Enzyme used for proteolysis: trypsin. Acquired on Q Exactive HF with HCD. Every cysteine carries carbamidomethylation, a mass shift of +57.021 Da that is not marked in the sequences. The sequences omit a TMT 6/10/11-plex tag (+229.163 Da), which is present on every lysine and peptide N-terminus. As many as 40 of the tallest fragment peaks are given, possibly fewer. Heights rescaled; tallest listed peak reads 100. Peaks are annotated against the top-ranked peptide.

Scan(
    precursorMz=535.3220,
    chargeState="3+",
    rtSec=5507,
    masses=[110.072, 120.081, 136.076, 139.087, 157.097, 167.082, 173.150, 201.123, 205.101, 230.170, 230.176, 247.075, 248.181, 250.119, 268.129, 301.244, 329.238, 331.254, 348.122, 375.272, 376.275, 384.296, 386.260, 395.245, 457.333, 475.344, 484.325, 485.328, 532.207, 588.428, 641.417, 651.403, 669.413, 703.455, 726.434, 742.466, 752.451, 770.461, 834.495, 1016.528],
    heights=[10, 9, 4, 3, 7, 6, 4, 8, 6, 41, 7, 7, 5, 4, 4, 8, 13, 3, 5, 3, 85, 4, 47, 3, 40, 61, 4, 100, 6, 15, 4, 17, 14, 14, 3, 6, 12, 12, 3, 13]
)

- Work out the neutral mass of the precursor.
  Using (m/z − 1.00728) × 3, the mass is 1602.944 Da.

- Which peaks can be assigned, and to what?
  int(GV) (157.097), intact tag (230.170), int(MD) (247.075), a1 (301.244), b1 (329.238), int(TMD) (348.122), y1 (376.275), b2 (386.260), a3 (457.333), y2 (475.344), b3 (485.328), int(PSTMD) (532.207), y3 (588.428), a5 (641.417), b5-H2O (651.403), b5 (669.413), y4 (703.455), a6 (742.466), b6-H2O (752.451), b6 (770.461), y5 (834.495), b8 (1016.528)

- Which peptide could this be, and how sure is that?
  VGVPSTMDLVK 99%

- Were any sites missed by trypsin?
  The peptide contains none.

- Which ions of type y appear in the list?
  y1, y2, y3, y4 and y5.